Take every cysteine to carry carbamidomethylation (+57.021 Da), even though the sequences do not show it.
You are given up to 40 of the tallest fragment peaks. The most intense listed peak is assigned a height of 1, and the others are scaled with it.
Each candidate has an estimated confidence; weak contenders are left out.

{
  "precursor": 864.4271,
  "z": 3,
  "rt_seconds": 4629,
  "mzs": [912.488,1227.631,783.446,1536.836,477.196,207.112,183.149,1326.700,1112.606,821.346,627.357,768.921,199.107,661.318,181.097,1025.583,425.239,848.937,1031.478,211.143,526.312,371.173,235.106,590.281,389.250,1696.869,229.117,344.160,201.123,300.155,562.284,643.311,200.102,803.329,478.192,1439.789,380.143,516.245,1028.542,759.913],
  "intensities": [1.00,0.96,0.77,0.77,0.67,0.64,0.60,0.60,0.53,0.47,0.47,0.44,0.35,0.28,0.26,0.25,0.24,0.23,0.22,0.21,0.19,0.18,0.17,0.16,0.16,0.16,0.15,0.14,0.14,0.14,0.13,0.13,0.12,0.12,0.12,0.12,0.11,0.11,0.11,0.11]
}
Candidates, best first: {"AYPTYDLACPIVDSIEGVTHTLR": "90%"}
Chemical formula: C115H179N29O37S
Monoisotopic mass: 2590.2737 Da
Precursor mass error: -5.5 ppm
Intensity explained: 85%
Bond coverage: 12 of 22
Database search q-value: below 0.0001
Annotated peaks: y3 at 389.250 | y4 at 526.312 | y5 at 627.357 | y7 at 783.446 | y8 at 912.488 | y10 at 1112.606 | y11 at 1227.631 | y12 at 1326.700 | y13 at 1439.789 | y14 at 1536.836 | y14^2+ at 768.921 | y15 at 1696.869 | y15^2+ at 848.937 | b2 at 235.106 | y14-H2O^2+ at 759.913 | a2 at 207.112 | PT-H2O internal at 181.097 | PI-CO internal at 183.149 | PT internal at 199.107 | SI internal at 201.123 | PI internal at 211.143 | DL internal at 229.117 | DLA internal at 300.155 | CPI internal at 371.173 | TYD internal at 380.143 | PIVD internal at 425.239 | PTYD internal at 477.196 | PTYDL internal at 590.281 | PTYDLA internal at 661.318

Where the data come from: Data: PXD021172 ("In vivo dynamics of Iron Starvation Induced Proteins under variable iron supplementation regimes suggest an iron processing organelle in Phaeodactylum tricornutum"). This one is from Phaeodactylum tricornutum. Conditions of this sample: material: cells. The sample was digested using trypsin. These spectra were measured on Q Exactive Plus.